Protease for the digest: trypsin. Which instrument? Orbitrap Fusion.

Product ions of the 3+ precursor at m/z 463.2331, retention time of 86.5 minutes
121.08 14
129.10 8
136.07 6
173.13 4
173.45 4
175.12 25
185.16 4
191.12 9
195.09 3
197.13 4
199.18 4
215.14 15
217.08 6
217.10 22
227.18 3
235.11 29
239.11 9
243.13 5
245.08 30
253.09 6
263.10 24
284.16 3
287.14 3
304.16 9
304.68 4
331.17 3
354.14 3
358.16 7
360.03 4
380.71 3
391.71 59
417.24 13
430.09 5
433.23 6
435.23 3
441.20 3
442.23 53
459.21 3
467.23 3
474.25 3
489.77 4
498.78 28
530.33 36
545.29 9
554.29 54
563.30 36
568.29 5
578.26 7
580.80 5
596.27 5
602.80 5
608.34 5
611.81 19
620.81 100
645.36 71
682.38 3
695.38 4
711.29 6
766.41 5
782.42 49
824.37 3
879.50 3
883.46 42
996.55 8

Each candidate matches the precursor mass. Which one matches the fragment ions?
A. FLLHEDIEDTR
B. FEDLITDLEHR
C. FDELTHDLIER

C fits best. In terms of matched b and y ions, the counts are 2 for A, 7 for B and 14 for C.

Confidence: 0.99
Assignments:
175.12 y1
197.13 internal LT-18
199.18 internal LI-28
215.14 internal LT
227.18 internal LI
235.11 a2
239.11 internal TH
243.13 internal EL
245.08 internal DE
253.09 internal HD
263.10 b2
287.14 y2-17
304.16 y2
354.14 internal THD
358.16 internal DEL
391.71 y6^2
417.24 y3
433.23 y7-18^2
442.23 y7^2
459.21 internal DELT
467.23 internal LTHD
489.77 y8-18^2
498.78 y8^2
530.33 y4
554.29 y9-18^2
563.30 y9^2
611.81 y10-18^2
620.81 y10^2
645.36 y5
782.42 y6
883.46 y7
996.55 y8